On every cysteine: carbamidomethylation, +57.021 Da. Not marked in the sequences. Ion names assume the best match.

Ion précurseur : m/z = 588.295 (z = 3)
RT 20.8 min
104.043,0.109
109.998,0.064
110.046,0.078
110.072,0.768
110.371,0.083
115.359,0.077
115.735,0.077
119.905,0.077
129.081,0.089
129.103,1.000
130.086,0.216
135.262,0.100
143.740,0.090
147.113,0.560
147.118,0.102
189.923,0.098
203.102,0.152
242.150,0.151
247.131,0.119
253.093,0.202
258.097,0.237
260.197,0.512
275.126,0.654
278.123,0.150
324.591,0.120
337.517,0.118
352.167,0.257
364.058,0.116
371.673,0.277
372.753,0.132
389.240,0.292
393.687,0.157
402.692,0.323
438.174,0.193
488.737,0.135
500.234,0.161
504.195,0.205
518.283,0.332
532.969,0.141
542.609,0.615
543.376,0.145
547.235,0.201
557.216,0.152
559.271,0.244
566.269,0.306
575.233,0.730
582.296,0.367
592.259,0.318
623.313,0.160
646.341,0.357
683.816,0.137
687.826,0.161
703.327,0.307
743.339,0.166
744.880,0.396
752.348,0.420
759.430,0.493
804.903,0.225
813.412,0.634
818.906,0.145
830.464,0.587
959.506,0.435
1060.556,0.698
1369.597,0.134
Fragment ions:
y1+ +K	147.113
y2+ +L	260.197
y3+ +E	389.240
y4+ +E	518.283
y5+ +Q	646.341
y6+ +L	759.430
y7+ +A	830.464
y8+ +E	959.506
y9+ +T	1060.556
y13++	744.880
y14++ +H	813.412
y14+++	542.609
b2+ +HH	275.126
b4+ +DN	504.195
b5+ +A	575.233
b6+ +K	703.327
b6++	352.167
b7++ +T	402.692
b10++ +EAL	559.271
b12++ +QE	687.826
b13++ +E	752.348
y1-H2O+	129.103
y1-NH3+	130.086
y14-NH3++	804.903
b7-H2O++	393.687
b13-H2O++	743.339
a2+	247.131
a5+	547.235
prec-H2O+++	582.296
int LQ	242.150
int HD	253.093
int HDNA	438.174
int LQEE	500.234
Imm-H	110.072
Hits:
  HHDNAKTEALQEELK (prob. 99%)
Modified residues: none
Theoretical neutral mass: 1761.8646 Da
Protein: Microtubule cross-linking factor 3 (MTCL3, Q5TF21)
Organism: Homo sapiens

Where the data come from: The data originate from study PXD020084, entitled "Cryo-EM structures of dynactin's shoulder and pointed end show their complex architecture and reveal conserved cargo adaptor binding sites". Species of origin: Homo sapiens. Purified dynactin crosslinked with BS3, acetone precipitated, reduced, alkylated, Lys-C/trypsin digested; crosslinks enriched by SCX or peptide SEC fractionation; nanoLC on 50 cm EASY-Spray column, Orbitrap Fusion Lumos data-dependent acquisition. Sample details: run type: fraction series; material: purified dynactin complex from brain; treatment: BS3 crosslinking; dose: 1.5 mM BS3; time: 2 hours crosslinking at 4 °C; extract: strong cation exchange crosslink enrichment; fraction: SCX fractions 24-27. Peptides were generated by digestion with trypsin. The instrument was Orbitrap Fusion Lumos.